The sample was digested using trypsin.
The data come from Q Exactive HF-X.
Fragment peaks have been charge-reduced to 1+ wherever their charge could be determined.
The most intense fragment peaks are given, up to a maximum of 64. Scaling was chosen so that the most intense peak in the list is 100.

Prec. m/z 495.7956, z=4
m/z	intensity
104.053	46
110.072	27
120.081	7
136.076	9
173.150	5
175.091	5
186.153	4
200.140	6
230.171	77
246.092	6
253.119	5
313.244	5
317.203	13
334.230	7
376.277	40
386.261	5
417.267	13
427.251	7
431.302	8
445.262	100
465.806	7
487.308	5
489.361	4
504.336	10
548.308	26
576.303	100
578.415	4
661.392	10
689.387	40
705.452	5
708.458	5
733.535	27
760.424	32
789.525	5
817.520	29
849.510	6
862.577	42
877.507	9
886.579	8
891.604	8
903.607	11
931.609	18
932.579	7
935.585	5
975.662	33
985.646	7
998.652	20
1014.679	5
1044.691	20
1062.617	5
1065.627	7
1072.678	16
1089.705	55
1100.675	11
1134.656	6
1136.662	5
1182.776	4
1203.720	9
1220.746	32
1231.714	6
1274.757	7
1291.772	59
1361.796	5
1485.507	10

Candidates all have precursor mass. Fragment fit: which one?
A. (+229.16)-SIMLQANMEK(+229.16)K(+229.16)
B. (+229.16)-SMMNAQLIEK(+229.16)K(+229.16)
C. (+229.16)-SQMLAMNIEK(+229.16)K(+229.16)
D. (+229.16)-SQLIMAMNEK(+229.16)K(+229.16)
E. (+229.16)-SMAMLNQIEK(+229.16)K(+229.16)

C
b and y ion matches: 4 for A, 5 for B, 12 for C, 5 for D and 5 for E.

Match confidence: 0.99
Peak assignments:
376.277 y_1
733.535 y_2
862.577 y_3
975.662 y_4
1089.705 y_5
1220.746 y_6
1291.772 y_7
317.203 b_1
445.262 b_2
576.303 b_3
689.387 b_4
760.424 b_5
1072.678 y_5-NH3
1203.720 y_6-NH3
1274.757 y_7-NH3
427.251 b_2-H2O
417.267 a_2
548.308 a_3
661.392 a_4
246.092 internal MN
487.308 internal EK(+229.16)
104.053 imm(M)
230.171 whole tag